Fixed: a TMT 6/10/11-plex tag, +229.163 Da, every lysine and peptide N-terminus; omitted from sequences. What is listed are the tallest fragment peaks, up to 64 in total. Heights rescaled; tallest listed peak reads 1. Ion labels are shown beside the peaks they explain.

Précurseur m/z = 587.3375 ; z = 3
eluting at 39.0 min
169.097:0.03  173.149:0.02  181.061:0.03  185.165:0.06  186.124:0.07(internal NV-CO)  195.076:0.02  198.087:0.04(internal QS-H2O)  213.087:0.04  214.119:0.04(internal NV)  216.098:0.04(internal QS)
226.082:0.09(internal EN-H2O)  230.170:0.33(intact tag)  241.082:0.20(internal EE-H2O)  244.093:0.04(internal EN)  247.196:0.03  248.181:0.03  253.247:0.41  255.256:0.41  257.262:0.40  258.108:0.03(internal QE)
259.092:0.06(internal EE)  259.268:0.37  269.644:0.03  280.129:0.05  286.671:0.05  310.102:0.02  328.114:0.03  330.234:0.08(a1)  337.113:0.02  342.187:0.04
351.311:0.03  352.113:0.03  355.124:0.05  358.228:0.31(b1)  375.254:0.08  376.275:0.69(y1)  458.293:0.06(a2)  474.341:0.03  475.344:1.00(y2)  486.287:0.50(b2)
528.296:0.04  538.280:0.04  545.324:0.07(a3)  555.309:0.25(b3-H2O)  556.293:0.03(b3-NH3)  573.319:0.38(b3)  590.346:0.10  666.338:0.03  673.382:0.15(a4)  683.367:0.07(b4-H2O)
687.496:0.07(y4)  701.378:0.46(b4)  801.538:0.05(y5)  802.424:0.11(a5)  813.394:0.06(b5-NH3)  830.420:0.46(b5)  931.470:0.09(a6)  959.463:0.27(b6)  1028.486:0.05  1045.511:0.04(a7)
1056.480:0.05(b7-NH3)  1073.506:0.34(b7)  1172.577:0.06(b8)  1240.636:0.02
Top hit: QQSQEENVIVK
Confidence: 0.99
Molecular formula: C70[13C]8H132N18[15N]2O25
Theoretical neutral mass: 1758.9882 Da
Error: +1.4 ppm
Residues the ladder does not order: none

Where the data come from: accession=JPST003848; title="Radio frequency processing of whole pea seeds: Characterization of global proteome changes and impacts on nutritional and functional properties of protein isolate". The sample was sourced from Lathyrus oleraceus subsp. oleraceus. Peptides were produced with trypsin as the protease. Instrument = Q Exactive.